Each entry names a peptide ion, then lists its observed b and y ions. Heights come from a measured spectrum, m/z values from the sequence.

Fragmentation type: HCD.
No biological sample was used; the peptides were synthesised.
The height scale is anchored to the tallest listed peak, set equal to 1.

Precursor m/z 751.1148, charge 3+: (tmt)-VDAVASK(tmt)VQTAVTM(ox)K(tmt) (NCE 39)
444.266:1.000 b2+
729.440:0.803 b10++
565.353:0.667 b7++
678.916:0.561 b9++
764.959:0.515 b11++
614.371:0.485 b4+
515.303:0.470 b3+
376.276:0.439 y1+
614.887:0.424 b8++
329.239:0.409 b1+
814.493:0.333 b12++
685.408:0.273 b5+
865.017:0.151 b13++
772.440:0.106 b6+
624.359:0.091 y3+
723.427:0.045 y4+
794.464:0.045 y5+
819.487:0.045 y11++
895.512:0.045 y6+
523.311:0.030 y2+
783.968:0.030 y10++
904.539:0.030 y13++
962.053:0.030 y14++
1129.698:0.030 b7+
1228.767:0.030 b8+
1356.825:0.015 b9+

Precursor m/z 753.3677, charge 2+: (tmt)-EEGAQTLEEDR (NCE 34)
175.119:1.000 y1+
290.146:0.530 y2+
359.213:0.290 b1+
488.255:0.250 b2+
419.188:0.220 y3+
616.314:0.130 b4+
845.420:0.130 b6+
1331.616:0.130 b10+
1018.480:0.120 y9+
1087.547:0.110 b8+
1147.523:0.100 y10+
958.504:0.090 b7+
1216.589:0.090 b9+
545.277:0.080 b3+
762.363:0.060 y6+
548.231:0.050 y4+
661.315:0.040 y5+
890.421:0.030 y7+
961.458:0.020 y8+

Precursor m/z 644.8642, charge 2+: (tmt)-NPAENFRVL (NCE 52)
344.213:1.000 b1+
512.303:0.220 b3+
641.346:0.160 b4+
441.266:0.130 b2+
231.170:0.110 y2+
755.389:0.080 b5+
387.271:0.040 y3+
648.383:0.040 y5+
132.102:0.030 y1+
534.340:0.030 y4+
945.515:0.020 y8+
777.425:0.010 y6+
848.462:0.010 y7+
902.457:0.010 b6+

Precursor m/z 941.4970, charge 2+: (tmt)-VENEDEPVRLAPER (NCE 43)
175.119:1.000 y1+
816.394:0.840 b5+
329.239:0.790 b1+
458.281:0.540 b2+
945.436:0.430 b6+
401.214:0.350 y3+
572.324:0.260 b3+
585.336:0.250 y5+
472.251:0.240 y4+
701.367:0.210 b4+
469.283:0.120 y8++
533.804:0.110 y9++
649.333:0.080 b9++
937.558:0.070 y8+
304.162:0.060 y2+
1141.557:0.060 b8+
1042.489:0.050 b7+
712.860:0.040 y12++
1066.600:0.040 y9+
705.875:0.030 b10++
741.437:0.030 y6+
854.441:0.020 b13++

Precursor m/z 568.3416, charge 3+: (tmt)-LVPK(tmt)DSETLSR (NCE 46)
343.254:1.000 b1+
692.357:0.630 y6+
442.323:0.550 b2+
175.119:0.520 y1+
506.334:0.320 b5++
631.351:0.300 y9++
476.283:0.240 y4+
614.371:0.240 b7++
549.850:0.120 b6++
807.384:0.120 y7+
262.151:0.090 y2+
680.885:0.090 y10++
1261.695:0.080 y9+
375.235:0.070 y3+
448.820:0.070 b4++
664.895:0.060 b8++
605.325:0.040 y5+
764.953:0.040 b10++
582.825:0.020 y8++
1164.642:0.010 y8+

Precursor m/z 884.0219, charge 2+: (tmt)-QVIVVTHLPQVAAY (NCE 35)
869.566:1.000 b6+
503.816:0.860 b7++
669.450:0.860 b4+
768.518:0.730 b5+
570.381:0.680 b3+
560.358:0.590 b8++
457.297:0.430 b2+
358.229:0.310 b1+
672.914:0.280 b10++
1006.625:0.270 b7+
648.335:0.220 y6+
1119.709:0.170 b8+
722.448:0.110 b11++
253.118:0.080 y2+
757.966:0.070 b12++
608.884:0.050 b9++
182.081:0.040 y1+
423.224:0.030 y4+
793.485:0.030 b13++
761.419:0.020 y7+
324.155:0.010 y3+

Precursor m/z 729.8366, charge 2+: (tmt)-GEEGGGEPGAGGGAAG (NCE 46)
845.384:1.000 b7+
716.341:0.580 b6+
659.320:0.360 b5+
545.277:0.230 b3+
416.234:0.220 b2+
602.298:0.180 b4+
999.458:0.130 b9+
147.076:0.100 y2+
287.192:0.080 b1+
614.289:0.040 y9+
942.437:0.040 b8+
218.114:0.010 y3+
1070.495:0.010 b10+

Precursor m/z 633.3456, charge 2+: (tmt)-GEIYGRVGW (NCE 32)
453.256:1.000 b6++
262.119:0.630 y2+
416.234:0.420 b2+
692.382:0.390 b4+
529.318:0.340 b3+
850.457:0.330 y7+
205.097:0.300 y1+
531.301:0.260 b8++
737.373:0.210 y6+
502.790:0.200 b7++
361.187:0.140 y3+
574.310:0.140 y5+
287.192:0.120 b1+
749.403:0.110 b5+
517.288:0.080 y4+

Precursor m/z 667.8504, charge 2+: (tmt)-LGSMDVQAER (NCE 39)
733.375:1.000 b5+
175.119:0.910 y1+
602.326:0.880 y5+
343.254:0.300 b1+
992.447:0.230 y9+
832.444:0.200 b6+
487.308:0.160 b3+
304.162:0.130 y2+
960.502:0.130 b7+
1160.582:0.120 b9+
400.276:0.110 b2+
618.348:0.110 b4+
375.199:0.080 y3+
717.353:0.060 y6+
503.257:0.050 y4+
848.393:0.050 y7+
1031.539:0.050 b8+
935.425:0.040 y8+
468.216:0.020 y8++

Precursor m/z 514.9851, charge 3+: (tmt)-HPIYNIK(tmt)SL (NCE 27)
427.740:1.000 b5++
576.392:0.740 y3+
367.229:0.530 b1+
289.187:0.500 b3++
577.366:0.480 b3+
370.718:0.430 b4++
484.282:0.260 b6++
803.519:0.220 y5+
966.582:0.190 y6+
689.476:0.160 y4+
662.911:0.120 b7++
219.134:0.110 y2+
854.472:0.110 b5+
483.795:0.090 y6++
588.863:0.090 y8++
740.429:0.080 b4+
464.282:0.040 b2+
232.645:0.030 b2++
402.263:0.030 y5++
132.102:0.020 y1+
345.242:0.020 y4++
706.427:0.020 b8++
184.118:0.010 b1++

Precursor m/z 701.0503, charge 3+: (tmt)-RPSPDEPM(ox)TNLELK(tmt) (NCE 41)
391.722:1.000 b5++
376.276:0.420 y1+
489.360:0.400 y2+
782.436:0.370 b5+
618.402:0.300 y3+
504.769:0.230 b7++
456.243:0.210 b6++
386.271:0.150 b1+
911.478:0.150 b6+
731.486:0.130 y4+
845.529:0.100 y5+
946.577:0.070 y6+
578.287:0.040 b8++
685.832:0.030 b10++
766.397:0.030 y11++
285.682:0.020 b3++
193.639:0.010 b1++
570.356:0.010 b3+
628.811:0.010 b9++
1008.531:0.010 b7+

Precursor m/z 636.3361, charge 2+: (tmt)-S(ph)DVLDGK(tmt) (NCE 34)
433.297:1.000 y2+
661.408:0.240 y4+
760.477:0.230 y5+
512.195:0.220 b2+
548.324:0.220 y3+
839.375:0.210 b5+
376.276:0.180 y1+
397.169:0.140 b1+
875.504:0.130 y6+
611.264:0.120 b3+
724.348:0.070 b4+

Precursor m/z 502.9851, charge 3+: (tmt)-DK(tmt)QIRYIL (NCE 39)
415.760:1.000 b3++
472.302:0.507 b4++
581.879:0.380 y7++
345.197:0.296 b1+
351.731:0.211 b2++
132.102:0.155 y1+
245.186:0.070 y2+
564.350:0.070 y4+
805.493:0.070 y6+
550.353:0.056 b5++
631.885:0.042 b6++
830.514:0.014 b3+